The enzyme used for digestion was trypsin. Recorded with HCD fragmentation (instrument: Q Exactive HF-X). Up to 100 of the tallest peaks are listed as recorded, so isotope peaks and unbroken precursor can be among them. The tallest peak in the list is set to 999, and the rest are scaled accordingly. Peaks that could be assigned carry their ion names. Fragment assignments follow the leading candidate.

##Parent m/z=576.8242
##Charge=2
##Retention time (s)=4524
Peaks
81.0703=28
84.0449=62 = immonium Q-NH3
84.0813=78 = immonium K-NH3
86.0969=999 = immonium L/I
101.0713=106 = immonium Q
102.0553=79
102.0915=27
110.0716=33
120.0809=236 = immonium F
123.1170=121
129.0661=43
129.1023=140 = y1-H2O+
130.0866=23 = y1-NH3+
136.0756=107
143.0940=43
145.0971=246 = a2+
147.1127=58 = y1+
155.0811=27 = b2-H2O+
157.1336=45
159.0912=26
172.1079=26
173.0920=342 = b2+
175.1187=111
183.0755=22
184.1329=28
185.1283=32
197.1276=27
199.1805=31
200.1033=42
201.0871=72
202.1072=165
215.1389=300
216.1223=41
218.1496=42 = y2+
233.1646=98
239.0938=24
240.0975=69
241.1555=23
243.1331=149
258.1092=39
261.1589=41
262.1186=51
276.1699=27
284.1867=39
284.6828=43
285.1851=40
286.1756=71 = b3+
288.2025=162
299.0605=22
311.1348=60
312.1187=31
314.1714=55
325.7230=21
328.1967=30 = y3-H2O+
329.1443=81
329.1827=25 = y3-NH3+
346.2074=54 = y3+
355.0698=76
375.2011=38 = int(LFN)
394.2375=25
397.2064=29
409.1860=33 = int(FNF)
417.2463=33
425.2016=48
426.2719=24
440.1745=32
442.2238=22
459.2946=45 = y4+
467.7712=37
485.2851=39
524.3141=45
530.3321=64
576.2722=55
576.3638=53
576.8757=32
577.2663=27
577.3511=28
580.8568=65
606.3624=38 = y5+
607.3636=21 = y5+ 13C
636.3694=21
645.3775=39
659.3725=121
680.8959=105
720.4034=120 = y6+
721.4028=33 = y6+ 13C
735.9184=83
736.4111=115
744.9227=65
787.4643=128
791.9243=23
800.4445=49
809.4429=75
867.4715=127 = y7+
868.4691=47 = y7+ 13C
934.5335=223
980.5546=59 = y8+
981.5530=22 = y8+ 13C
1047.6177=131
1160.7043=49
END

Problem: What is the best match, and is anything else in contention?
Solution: TALFNFLQAK
Match probability: 99%
Other contenders: nothing close